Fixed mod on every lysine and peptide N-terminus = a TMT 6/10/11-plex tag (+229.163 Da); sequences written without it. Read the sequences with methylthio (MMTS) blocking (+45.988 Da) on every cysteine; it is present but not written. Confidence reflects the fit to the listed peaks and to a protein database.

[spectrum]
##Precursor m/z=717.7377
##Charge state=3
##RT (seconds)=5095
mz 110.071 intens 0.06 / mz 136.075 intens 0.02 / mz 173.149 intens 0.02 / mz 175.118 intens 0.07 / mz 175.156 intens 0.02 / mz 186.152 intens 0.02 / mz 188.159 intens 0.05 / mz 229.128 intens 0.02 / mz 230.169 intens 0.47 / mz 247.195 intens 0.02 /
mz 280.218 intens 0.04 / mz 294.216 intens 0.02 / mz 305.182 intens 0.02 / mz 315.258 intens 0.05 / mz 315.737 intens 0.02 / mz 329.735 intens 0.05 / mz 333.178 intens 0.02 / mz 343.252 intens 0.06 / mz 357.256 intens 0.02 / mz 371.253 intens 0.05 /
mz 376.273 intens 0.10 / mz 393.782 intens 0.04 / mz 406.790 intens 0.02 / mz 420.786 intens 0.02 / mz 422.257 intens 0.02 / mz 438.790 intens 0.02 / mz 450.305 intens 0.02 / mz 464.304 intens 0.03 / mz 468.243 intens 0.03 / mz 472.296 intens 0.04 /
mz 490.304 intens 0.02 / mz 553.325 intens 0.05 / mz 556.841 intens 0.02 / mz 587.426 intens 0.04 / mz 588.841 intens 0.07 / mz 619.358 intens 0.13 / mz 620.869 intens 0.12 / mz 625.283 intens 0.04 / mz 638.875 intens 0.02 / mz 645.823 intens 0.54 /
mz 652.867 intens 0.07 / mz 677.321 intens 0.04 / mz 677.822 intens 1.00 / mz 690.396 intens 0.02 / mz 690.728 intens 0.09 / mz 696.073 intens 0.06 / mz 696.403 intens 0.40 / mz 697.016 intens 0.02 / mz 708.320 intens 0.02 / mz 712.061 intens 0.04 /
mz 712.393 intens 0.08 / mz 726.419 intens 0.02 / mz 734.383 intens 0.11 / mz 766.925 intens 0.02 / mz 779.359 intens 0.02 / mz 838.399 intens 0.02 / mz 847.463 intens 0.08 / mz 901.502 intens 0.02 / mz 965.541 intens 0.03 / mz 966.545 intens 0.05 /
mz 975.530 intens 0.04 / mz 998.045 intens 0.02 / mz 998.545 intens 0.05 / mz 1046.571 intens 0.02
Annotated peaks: 376.27 (y_1), 619.36 (y_3), 734.38 (y_4), 847.46 (y_5), 975.53 (y_6), 1046.57 (y_7), 587.43 (b_1), 294.22 (b_1++), 329.74 (b_2++), 553.33 (b_6++), 588.84 (b_7++), 652.87 (b_8++), 766.93 (b_10++), 696.40 (precursor-CH4SO+++), 712.06 (precursor-NH3+++), 230.17 (tag ion), 712.39 (precursor-NH3+++ 13C)
Ranked matches:
  KAM[Oxidation]VSNAQLDNEK (prob. 99%)
Modified residues: oxidation on M3
Monoisotopic mass: 2150.1974 Da
Precursor mass error: -2.8 ppm
Bond coverage: 8 of 12
Measured neutral mass: 2150.191 Da

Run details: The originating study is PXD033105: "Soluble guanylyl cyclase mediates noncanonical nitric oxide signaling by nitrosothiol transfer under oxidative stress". Species listed for the study: Mus musculus and Rattus norvegicus. Protein cleavage by trypsin. The spectra were recorded on Q Exactive HF.